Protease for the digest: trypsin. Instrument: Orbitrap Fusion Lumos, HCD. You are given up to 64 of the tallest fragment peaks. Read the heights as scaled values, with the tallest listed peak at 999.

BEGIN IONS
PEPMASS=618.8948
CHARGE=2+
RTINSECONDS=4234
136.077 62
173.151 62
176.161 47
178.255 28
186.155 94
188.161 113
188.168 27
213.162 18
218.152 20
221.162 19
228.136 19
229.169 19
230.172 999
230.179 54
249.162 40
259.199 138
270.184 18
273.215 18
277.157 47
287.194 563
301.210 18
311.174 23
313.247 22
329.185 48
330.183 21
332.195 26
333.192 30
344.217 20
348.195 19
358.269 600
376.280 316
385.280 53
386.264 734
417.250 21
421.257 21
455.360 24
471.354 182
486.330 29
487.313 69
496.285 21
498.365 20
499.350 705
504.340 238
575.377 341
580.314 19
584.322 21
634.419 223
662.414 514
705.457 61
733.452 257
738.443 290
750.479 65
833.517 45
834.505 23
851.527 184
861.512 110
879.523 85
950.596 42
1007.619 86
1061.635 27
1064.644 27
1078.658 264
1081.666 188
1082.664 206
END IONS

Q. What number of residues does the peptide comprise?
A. Residues: 7.

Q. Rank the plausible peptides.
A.
1) [+229.1629]-GVLYAQK[+229.1629] (firm)

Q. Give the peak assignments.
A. immonium Y = 136.077, internal VL = 213.162, intact tag = 230.172, internal LY-CO = 249.162, a1 = 259.199, internal LY = 277.157, b1 = 287.194, internal LYA = 348.195, a2 = 358.269, y1 = 376.280, b2 = 386.264, a3 = 471.354, y2-H2O = 486.330, y2-NH3 = 487.313, b3 = 499.350, y2 = 504.340, y3 = 575.377, a4 = 634.419, b4 = 662.414, a5 = 705.457, b5 = 733.452, y4 = 738.443, a6 = 833.517, y5-NH3 = 834.505, y5 = 851.527, b6 = 861.512, y6 = 950.596

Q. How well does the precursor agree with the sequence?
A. Compared with the calculated m/z (618.8895), the error amounts to +8.6 ppm.

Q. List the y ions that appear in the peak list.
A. y1, y2, y3, y4, y5 and y6.